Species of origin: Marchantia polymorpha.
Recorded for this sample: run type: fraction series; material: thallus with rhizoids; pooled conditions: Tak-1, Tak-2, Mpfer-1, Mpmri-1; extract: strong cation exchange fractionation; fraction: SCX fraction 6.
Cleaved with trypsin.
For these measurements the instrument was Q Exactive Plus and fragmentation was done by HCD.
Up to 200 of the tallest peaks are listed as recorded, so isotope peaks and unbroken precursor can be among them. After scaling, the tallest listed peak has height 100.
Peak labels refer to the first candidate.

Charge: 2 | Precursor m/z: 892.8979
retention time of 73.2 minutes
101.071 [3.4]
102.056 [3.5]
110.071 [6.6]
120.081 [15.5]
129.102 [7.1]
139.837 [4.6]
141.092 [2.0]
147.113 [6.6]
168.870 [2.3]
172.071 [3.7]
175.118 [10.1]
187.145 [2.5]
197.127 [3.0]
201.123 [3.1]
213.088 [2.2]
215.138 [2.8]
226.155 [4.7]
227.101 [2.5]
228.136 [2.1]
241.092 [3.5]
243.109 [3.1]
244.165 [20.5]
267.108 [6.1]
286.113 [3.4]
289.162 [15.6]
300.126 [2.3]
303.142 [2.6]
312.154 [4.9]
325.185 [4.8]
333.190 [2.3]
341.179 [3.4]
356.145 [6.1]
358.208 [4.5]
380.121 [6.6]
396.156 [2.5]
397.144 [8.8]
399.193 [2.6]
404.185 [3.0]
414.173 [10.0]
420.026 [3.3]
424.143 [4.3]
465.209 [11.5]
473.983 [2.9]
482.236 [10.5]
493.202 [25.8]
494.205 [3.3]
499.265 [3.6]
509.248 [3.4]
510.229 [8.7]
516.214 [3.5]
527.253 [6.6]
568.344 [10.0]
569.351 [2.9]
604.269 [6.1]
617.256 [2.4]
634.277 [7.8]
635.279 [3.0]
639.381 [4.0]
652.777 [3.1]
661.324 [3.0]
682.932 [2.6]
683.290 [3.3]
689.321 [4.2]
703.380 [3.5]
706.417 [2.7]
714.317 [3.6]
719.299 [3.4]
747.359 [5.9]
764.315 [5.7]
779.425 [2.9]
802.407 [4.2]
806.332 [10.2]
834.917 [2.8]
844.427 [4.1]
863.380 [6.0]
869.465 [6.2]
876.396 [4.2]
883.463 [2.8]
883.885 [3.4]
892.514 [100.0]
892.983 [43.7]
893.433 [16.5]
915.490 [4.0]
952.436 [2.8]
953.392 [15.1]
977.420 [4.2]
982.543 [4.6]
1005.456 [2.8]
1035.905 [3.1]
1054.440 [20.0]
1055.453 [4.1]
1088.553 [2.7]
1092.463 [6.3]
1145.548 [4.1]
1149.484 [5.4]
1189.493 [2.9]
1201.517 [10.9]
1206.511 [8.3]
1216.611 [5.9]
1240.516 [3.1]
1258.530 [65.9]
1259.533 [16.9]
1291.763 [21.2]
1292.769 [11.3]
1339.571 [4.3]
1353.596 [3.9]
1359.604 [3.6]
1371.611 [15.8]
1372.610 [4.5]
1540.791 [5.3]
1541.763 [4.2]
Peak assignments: 1258.530 y12 | 1054.440 y10 | 1259.533 y12 isotope | 1371.611 y13 | 289.162 y3 | 120.081 Imm-F | 953.392 y9 | 1201.517 y11 | 806.332 y8 | 175.118 y1 | 414.173 b5 | 397.144 b5-NH3 | 510.229 b6-NH3 | 527.253 b6 | 604.269 y6 | 1372.610 y13 isotope | 1055.453 y10 isotope | 1353.596 y13-H2O | 172.071 b3 | 714.317 b8-NH3 | 102.056 Imm-E | 101.071 Imm-Q | 509.248 b6-H2O | 719.299 y7 | 286.113 b4 | 883.885 precursor-H2O++ | 1240.516 y12-H2O | 404.185 y4 | 396.156 b5-H2O
Peptide: GGGNQIGFTFSDEADGGR - near certain, 99%
PTMs: none
Chemical formula: C74H109N23O29
Theoretical neutral mass: 1783.7762 Da
Precursor mass error: +2.9 ppm
Share of listed intensity explained: 34%
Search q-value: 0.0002
From protein: Clp R domain-containing protein (AXG93_3988s1100, A0A176VLV1)